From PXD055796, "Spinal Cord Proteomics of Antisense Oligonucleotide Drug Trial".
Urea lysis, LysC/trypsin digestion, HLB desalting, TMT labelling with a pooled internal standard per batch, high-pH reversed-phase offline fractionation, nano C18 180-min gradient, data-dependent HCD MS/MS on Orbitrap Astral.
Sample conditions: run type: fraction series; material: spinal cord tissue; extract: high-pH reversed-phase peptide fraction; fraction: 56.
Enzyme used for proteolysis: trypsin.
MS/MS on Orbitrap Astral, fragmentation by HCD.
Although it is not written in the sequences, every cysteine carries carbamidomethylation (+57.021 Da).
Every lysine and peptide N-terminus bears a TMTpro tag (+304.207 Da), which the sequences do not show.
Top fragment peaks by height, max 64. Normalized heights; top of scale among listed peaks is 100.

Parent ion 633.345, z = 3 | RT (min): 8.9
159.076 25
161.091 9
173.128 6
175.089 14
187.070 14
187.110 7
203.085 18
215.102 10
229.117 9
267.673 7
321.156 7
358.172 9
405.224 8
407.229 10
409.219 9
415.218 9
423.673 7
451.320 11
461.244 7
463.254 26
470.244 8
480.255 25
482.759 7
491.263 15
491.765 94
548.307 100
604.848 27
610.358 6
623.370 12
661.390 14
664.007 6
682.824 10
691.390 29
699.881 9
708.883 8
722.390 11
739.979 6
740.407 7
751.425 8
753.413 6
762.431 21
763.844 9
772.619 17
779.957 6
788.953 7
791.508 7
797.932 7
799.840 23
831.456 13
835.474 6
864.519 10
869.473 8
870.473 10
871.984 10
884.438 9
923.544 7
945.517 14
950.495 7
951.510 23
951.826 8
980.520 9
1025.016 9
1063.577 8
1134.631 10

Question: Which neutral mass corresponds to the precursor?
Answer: (m/z − 1.00728) × 3 = 1897.013 Da.

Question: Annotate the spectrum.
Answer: 161.091 [y2], 405.224 [int. PHGI], 415.218 [int. LDSV], 463.254 [b6^2], 482.759 [b7-18^2], 491.765 [b7^2], 548.307 [b8^2], 604.848 [b9^2], 661.390 [b10^2], 691.390 [b4], 753.413 [b12-18^2], 869.473 [b14^2]

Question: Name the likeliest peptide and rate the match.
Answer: EVGTPHGIILDSVDAA - 99%

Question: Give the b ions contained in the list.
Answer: b4, b6, b7, b8, b9, b10 and b14.